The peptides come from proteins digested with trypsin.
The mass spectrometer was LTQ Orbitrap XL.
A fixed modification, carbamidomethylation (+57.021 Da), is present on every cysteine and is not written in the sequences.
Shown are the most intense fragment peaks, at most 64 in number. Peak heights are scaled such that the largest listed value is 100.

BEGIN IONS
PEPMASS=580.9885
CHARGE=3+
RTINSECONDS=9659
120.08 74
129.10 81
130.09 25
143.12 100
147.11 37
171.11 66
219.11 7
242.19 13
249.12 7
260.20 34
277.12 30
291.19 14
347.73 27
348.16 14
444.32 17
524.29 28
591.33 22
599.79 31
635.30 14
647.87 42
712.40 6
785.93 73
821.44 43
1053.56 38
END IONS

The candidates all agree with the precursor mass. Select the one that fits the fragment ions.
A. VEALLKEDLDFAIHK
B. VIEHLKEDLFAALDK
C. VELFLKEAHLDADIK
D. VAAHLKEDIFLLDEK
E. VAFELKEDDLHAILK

Candidate E. A count of matched b and y ions gives 2 for A, 2 for B, 3 for C, 4 for D and 12 for E.

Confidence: very high, 99%
Annotation: 120.08: imm(F) | 129.10: y1-H2O | 130.09: y1-NH3 | 143.12: a2 | 147.11: y1 | 171.11: b2 | 219.11: AF internal | 242.19: y2-H2O | 249.12: FE-CO internal | 260.20: y2 | 277.12: FE internal | 291.19: y5++ | 347.73: y6++ | 348.16: AFE internal | 444.32: y4 | 524.29: y13+++ | 591.33: y10++ | 647.87: y11++ | 712.40: y12++ | 785.93: y13++ | 821.44: y14++ | 1053.56: y9